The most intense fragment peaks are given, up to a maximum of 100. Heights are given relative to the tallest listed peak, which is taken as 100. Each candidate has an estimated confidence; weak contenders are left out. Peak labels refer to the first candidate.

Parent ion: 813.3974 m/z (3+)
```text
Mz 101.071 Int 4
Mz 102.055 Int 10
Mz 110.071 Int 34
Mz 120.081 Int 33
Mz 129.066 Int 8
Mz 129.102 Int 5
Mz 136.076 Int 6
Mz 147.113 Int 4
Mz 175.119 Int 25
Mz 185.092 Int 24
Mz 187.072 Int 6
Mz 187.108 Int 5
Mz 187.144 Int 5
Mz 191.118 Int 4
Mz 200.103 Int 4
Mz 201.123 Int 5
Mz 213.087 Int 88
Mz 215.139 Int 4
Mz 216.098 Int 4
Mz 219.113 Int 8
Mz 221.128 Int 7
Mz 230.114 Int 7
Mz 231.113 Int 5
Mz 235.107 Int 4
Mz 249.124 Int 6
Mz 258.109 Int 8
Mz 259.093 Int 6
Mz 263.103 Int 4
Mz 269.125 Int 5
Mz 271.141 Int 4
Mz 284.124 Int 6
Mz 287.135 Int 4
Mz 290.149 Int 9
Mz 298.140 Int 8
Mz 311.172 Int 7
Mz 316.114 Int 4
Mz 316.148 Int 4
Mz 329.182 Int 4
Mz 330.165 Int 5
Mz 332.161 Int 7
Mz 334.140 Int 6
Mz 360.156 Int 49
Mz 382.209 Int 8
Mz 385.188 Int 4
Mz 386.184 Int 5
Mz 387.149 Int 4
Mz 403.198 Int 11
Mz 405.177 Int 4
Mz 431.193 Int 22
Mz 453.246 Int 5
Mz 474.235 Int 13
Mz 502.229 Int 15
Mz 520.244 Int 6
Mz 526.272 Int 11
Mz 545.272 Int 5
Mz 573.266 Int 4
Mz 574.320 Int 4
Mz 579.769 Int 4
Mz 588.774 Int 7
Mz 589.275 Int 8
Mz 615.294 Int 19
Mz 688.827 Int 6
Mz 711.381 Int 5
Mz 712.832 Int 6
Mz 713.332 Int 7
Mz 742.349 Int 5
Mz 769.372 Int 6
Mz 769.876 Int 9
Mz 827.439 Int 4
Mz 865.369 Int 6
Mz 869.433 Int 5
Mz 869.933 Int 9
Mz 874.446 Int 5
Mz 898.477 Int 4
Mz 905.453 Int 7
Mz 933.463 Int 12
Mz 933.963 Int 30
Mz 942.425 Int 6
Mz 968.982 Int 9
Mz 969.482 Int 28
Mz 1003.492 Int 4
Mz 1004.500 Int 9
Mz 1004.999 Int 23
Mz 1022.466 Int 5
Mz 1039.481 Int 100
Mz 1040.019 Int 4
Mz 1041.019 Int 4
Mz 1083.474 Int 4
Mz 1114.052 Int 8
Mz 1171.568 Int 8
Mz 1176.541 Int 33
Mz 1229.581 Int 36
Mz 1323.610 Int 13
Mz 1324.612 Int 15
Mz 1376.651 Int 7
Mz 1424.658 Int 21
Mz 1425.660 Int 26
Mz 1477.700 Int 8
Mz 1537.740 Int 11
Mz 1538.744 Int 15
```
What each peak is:
175.119  y1
290.149  y2
526.272  y4
742.349  y6
942.425  y8
1039.481  y9
520.244  y9^2
1176.541  y10
588.774  y10^2
1323.610  y11
1424.658  y12
712.832  y12^2
1537.740  y13
769.372  y13^2
869.433  y15^2
933.463  y17^2
968.982  y18^2
1004.500  y19^2
1040.019  y20^2
213.087  b2
360.156  b3
431.193  b4
502.229  b5
573.266  b6
579.769  y10-H2O^2
185.092  a2
332.161  a3
403.198  a4
474.235  a5
545.272  a6
101.071  AG-CO internal
129.066  AG internal
187.144  IT-CO internal
191.118  FA-CO internal
200.103  AAG internal
201.123  SI internal
215.139  IT internal
216.098  GAS internal
219.113  FA internal
221.128  TF-CO internal
231.113  TF-H2O internal
235.107  DF-CO internal
249.124  TF internal
263.103  DF internal
271.141  AAAG internal
287.135  AGAS internal
298.140  PEA internal
329.182  GASI internal
334.140  DFA internal
386.184  TFH internal
405.177  DFAA internal
102.055  immonium E
110.071  immonium H
120.081  immonium F
589.275  y10^2 iso1
713.332  y12^2 iso1
769.876  y13^2 iso1
869.933  y15^2 iso1
1324.612  y11 iso1
1425.660  y12 iso1
1538.744  y13 iso1
Interpretation: PDFAAAGASIITFHPEASEHVDR, 99%
Formula: C108H160N30O35 | Bonds covered: 16 of 22 | Precursor neutral mass: 2437.170 Da

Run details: Digestion enzyme: trypsin. MS/MS fragmentation: HCD.